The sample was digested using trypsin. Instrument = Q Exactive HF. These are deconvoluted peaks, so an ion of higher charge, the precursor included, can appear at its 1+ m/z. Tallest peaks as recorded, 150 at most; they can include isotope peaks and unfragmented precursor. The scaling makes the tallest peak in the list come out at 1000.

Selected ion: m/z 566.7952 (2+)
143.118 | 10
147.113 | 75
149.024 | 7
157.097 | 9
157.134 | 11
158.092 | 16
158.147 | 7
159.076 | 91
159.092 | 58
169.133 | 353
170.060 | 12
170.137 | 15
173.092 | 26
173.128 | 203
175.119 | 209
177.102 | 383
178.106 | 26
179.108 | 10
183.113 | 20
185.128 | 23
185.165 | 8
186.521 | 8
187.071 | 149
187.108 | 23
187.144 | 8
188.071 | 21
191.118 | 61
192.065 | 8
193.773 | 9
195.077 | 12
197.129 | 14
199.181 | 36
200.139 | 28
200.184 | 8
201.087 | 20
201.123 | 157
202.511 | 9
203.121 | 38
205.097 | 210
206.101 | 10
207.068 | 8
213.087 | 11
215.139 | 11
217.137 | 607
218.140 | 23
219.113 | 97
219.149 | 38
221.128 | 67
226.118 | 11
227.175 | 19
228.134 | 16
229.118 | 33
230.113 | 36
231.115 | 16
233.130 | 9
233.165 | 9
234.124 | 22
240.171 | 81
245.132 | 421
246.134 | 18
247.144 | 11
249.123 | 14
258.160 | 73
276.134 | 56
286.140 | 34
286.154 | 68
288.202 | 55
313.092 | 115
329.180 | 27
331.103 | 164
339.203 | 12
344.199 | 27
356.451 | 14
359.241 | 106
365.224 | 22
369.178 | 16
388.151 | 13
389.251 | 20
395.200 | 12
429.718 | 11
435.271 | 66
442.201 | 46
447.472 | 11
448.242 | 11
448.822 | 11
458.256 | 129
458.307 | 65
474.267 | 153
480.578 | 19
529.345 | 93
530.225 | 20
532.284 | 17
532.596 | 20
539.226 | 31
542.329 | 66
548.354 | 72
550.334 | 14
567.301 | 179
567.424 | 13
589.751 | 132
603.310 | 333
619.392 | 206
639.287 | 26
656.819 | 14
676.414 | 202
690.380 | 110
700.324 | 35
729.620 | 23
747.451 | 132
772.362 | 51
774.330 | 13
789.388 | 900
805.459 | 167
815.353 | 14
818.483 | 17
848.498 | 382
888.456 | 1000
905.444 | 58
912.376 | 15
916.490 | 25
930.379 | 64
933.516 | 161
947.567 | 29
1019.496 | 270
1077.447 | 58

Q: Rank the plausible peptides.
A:
1. IMVWEDLAR (99%)

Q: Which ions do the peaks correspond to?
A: y7+ at 888.456, y6+ at 789.388, a2+ at 217.137, b2+ at 245.132, y5+ at 603.310, y8+ at 1019.496, y1+ at 175.119, internal DL-CO at 201.123, y4+ at 474.267, y3+ at 359.241, internal VW-CO at 258.160, internal VW at 286.154, immonium W at 159.092, y6-NH3+ at 772.362, internal MV-CO at 203.121, internal DL at 229.118, b3+ at 344.199, a2+ iso1 at 218.140, internal LA at 185.128, internal VWED at 530.225, b2+ iso1 at 246.134, y1-NH3+ at 158.092, internal MV at 231.115, y6++ at 395.200, internal LA-CO at 157.134